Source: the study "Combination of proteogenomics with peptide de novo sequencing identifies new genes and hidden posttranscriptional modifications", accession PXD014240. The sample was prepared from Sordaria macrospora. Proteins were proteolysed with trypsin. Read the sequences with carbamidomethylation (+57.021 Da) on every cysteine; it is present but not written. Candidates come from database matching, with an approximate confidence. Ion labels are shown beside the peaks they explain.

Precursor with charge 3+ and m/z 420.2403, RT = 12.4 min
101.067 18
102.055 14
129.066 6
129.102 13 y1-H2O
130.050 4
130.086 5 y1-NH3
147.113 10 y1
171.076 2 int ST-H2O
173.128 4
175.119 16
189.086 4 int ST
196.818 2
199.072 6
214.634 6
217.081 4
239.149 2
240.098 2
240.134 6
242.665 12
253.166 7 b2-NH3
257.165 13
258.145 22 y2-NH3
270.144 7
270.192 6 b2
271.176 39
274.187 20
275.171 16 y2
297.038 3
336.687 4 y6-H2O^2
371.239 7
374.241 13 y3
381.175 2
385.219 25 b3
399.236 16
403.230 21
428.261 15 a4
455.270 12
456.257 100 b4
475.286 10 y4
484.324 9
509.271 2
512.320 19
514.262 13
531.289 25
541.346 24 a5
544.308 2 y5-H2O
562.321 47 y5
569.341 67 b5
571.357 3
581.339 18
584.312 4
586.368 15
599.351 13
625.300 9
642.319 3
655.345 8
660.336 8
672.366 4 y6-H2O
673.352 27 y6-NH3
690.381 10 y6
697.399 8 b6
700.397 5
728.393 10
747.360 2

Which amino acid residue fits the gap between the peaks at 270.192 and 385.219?
Between the peaks lies a gap of 115.027, matching aspartate (D), for which the residue mass is 115.027.

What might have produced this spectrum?
#1 LRDALQSTVQK | 0.99
Probably co-isolated: LREISEQEVR [z=3] - y1 at 175.119 | y2 at 274.187 | b3 at 399.236 | y3 at 403.230 | b4 at 512.320 | y4 at 531.289 | b5 at 599.351 | y5 at 660.336 | b6 at 728.393 | y6 at 747.360